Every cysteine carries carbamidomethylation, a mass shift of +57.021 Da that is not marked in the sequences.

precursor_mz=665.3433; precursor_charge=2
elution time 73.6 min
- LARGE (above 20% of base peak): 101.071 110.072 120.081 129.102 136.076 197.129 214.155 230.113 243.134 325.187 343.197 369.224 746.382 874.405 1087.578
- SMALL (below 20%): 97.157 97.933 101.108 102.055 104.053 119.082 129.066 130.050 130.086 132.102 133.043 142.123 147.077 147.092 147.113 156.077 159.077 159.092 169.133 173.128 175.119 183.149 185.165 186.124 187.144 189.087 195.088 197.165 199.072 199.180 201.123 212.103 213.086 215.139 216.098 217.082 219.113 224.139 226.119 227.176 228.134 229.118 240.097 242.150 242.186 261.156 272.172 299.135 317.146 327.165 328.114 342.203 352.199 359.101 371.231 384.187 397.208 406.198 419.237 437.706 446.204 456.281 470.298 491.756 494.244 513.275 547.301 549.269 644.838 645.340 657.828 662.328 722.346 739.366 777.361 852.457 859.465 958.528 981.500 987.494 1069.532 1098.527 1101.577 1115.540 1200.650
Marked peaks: 101.071 (Imm-Q), 120.081 (Imm-F), 175.119 (y1), 187.144 (a2), 197.129 (b2-H2O), 215.139 (b2), 272.172 (y2), 325.187 (b3-H2O), 328.114 (PDD internal), 343.197 (b3), 419.237 (y3), 437.706 (y7++), 456.281 (b4), 494.244 (y8++), 547.301 (y4), 549.269 (y9-H2O++), 662.328 (y5), 777.361 (y6), 874.405 (y7), 987.494 (y8), 1098.527 (y9-NH3), 1115.540 (y9)
Possible peptides:
1. ITQLPDDQFPR (99%)
Modified residues: none | Chemical formula: C59H92N16O19 | Theoretical neutral mass: 1328.6725 Da | Error: -0.3 ppm | Explained intensity: 37% | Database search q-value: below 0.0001 | Protein: Secreted protein (NEMVEDRAFT_v1g244126, A7SBG0) | Organism: Nematostella vectensis | Neutral mass: 1328.672 Da

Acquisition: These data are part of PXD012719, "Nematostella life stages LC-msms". Organism: Nematostella vectensis. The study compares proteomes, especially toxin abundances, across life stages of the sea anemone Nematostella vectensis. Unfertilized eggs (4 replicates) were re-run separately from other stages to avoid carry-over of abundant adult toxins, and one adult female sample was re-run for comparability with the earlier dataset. The peptides result from digestion with trypsin. Setup: Q Exactive, HCD.